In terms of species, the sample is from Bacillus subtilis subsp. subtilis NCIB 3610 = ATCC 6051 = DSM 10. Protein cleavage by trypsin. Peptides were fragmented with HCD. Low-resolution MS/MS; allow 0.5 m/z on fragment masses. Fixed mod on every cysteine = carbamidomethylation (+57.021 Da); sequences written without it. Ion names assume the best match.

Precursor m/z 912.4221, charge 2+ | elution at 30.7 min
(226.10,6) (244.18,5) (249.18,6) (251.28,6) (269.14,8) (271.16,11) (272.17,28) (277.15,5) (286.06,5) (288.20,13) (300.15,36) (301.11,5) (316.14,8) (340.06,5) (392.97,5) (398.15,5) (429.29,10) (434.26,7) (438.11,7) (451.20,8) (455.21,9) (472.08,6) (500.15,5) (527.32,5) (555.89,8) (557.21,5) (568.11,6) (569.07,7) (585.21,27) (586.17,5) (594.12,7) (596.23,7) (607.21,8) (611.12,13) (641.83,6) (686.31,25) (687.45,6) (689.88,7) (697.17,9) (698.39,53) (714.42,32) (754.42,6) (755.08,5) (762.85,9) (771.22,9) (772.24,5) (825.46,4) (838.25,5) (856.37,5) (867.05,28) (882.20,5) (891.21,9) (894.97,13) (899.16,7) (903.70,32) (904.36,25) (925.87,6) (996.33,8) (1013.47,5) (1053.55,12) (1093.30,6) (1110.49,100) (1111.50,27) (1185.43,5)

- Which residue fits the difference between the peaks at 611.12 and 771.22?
  Taking the difference yields 160.10, in agreement with cysteine (C) with carbamidomethylation, residue mass 160.03.

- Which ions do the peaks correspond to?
  y2-NH3 = 271.16 | a2 = 272.17 | y2 = 288.20 | b2 = 300.15 | b3 = 429.29 | y3-NH3 = 434.26 | y3 = 451.20 | y8²⁺ = 555.89 | a4 = 557.21 | b4 = 585.21 | b4+i = 586.17 | b9²⁺ = 607.21 | y4 = 611.12 | a5 = 686.31 | b5-NH3 = 697.17 | y10²⁺ = 698.39 | b5 = 714.42 | y11²⁺ = 762.85 | y5 = 771.22 | y5+i = 772.24 | p-H2O²⁺ = 903.70 | p-NH3²⁺ = 904.36 | y7-NH3 = 996.33 | y7 = 1013.47 | b8 = 1053.55 | y8 = 1110.49 | y8+i = 1111.50

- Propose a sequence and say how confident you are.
  LWEREPNQCCYLR
Reliability: 0.99

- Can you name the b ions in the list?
  b2, b3, b4, b5, b8 and b9.

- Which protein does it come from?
  Adenosine 5'-phosphosulfate reductase 1 (cysH, P94498), residues 112 to 124.